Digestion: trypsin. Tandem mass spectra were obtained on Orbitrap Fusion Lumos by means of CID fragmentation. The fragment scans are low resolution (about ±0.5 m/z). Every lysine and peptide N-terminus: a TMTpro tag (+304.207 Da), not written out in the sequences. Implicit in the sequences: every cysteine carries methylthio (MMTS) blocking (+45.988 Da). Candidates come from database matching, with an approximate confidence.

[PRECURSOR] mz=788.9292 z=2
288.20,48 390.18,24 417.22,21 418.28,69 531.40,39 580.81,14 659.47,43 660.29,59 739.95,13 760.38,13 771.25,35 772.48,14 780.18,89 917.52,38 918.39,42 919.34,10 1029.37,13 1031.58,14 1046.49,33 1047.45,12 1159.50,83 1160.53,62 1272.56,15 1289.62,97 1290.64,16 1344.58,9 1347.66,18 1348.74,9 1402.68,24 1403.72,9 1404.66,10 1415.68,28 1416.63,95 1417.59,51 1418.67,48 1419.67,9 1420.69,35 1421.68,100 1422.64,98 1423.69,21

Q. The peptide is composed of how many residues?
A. 10 residues.

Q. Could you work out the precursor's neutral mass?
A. 1575.844 Da, where the mass equals 2 times (m/z − 1.00728).

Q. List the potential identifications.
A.
- LLQEENEELR [0.99]

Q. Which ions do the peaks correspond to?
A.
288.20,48[y(2)] 390.18,24[a(1)] 417.22,21[y(3)] 418.28,69[b(1)] 531.40,39[b(2)] 580.81,14[n/a] 659.47,43[b(3)] 660.29,59[y(5)] 739.95,13[n/a] 760.38,13[a(4)] 771.25,35[n/a] 772.48,14[n/a] 780.18,89[precursor-H2O++] 917.52,38[b(5)] 918.39,42[y(7)] 919.34,10[y(7) isotope] 1029.37,13[y(8)-NH3] 1031.58,14[b(6)] 1046.49,33[y(8)] 1047.45,12[y(8) isotope] 1159.50,83[y(9)] 1160.53,62[n/a] 1272.56,15[b(8)-NH3] 1289.62,97[b(8)] 1290.64,16[b(8) isotope] 1344.58,9[n/a] 1347.66,18[n/a] 1348.74,9[n/a] 1402.68,24[b(9)] 1403.72,9[b(9) isotope] 1404.66,10[n/a] 1415.68,28[n/a] 1416.63,95[n/a] 1417.59,51[n/a] 1418.67,48[n/a] 1419.67,9[n/a] 1420.69,35[n/a] 1421.68,100[n/a] 1422.64,98[n/a] 1423.69,21[n/a]

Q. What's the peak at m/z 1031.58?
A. Identity of m/z 1031.58: b(6) - the first 6 residues (LLQEEN), charge 1+.

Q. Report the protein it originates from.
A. Tight junction-associated protein 1 (TJAP1, Q5JTD0), residues 44 to 53.

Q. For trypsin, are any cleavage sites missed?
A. No.

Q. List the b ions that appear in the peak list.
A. b1, b2, b3, b5, b6, b8 and b9.